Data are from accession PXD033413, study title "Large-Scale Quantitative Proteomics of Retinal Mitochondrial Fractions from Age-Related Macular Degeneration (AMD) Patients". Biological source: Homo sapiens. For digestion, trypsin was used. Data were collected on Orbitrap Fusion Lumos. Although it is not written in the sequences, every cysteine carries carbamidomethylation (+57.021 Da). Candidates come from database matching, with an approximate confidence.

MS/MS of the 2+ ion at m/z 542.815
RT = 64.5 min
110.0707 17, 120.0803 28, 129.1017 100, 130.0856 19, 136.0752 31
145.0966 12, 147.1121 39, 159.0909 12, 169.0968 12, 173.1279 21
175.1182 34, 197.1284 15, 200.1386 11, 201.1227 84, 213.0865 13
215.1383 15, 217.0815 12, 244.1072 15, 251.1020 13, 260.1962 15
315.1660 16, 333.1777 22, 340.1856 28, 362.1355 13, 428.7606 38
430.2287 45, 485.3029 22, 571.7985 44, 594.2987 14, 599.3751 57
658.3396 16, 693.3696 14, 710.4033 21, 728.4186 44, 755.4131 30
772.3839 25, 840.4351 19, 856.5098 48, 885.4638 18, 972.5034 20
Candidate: DIKEPEILK - 99%
Mods: none; Formula: C49H85N11O16; Monoisotopic mass: 1083.6176 Da; Intensity explained: 48%; Bonds covered: 6 of 8; Organism: Homo sapiens; Observed mass: 1083.615 Da
Peak assignments: 129.1017 is y1-H2O, 130.0856 is y1-NH3, 147.1121 is y1, 201.1227 is a2, 260.1962 is y2, 340.1856 is b3-NH3, 428.7606 is y7 2+, 485.3029 is y8 2+, 599.3751 is y5, 710.4033 is y6-H2O, 728.4186 is y6, 856.5098 is y7